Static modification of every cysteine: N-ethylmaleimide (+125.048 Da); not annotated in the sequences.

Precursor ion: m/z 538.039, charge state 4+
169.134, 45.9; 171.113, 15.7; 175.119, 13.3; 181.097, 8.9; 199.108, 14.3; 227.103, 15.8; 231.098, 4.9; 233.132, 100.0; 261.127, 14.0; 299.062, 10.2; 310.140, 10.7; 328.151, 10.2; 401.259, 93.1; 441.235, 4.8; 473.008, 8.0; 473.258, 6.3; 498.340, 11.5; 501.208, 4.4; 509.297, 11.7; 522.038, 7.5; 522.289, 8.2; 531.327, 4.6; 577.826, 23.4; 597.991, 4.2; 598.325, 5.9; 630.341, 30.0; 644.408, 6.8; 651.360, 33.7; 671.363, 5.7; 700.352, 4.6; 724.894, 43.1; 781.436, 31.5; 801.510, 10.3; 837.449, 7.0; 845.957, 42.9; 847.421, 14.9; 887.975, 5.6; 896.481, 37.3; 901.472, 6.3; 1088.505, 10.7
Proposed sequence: M[Oxidation]LPTELFFHTDFRPLLR - 0.99
Molecular formula: C101H153N25O25S; Calculated mass: 2148.1190 Da; Intensity explained: 83%; Observed mass: 2148.127 Da; Order taken from the database: M1-L2, T10-D11, F12-R13, P14-L16
Fragment assignments:
* 175.119 = y1
* 498.340 = y4
* 801.510 = y6
* 401.259 = y6^2
* 509.297 = y8^2
* 577.826 = y9^2
* 651.360 = y10^2
* 724.894 = y11^2
* 781.436 = y12^2
* 845.957 = y13^2
* 896.481 = y14^2
* 597.991 = y14^3
* 630.341 = y15^3
* 473.008 = y15^4
* 261.127 = b2
* 837.449 = y13-NH3^2
* 887.975 = y14-NH3^2
* 233.132 = a2
* 522.038 = precursor-CH4SO^4
* 171.113 = internal-PT-CO
* 181.097 = internal-PT-H2O
* 199.108 = internal-PT
* 231.098 = internal-TE
* 310.140 = internal-PTE-H2O
* 328.151 = internal-PTE
* 441.235 = internal-LPTE
* 501.208 = internal-FHTD
* 473.258 = y15^4 isotope
* 522.289 = precursor-CH4SO^4 isotope
* 598.325 = y14^3 isotope

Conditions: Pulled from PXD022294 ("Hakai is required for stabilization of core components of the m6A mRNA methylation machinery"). The origin of the sample is Drosophila melanogaster. Conditions of this sample: strain: S2R+; material: cells; genotype: control knockdown (lacZ dsRNA). Proteolysis: trypsin. Instrument: Q Exactive Plus, HCD.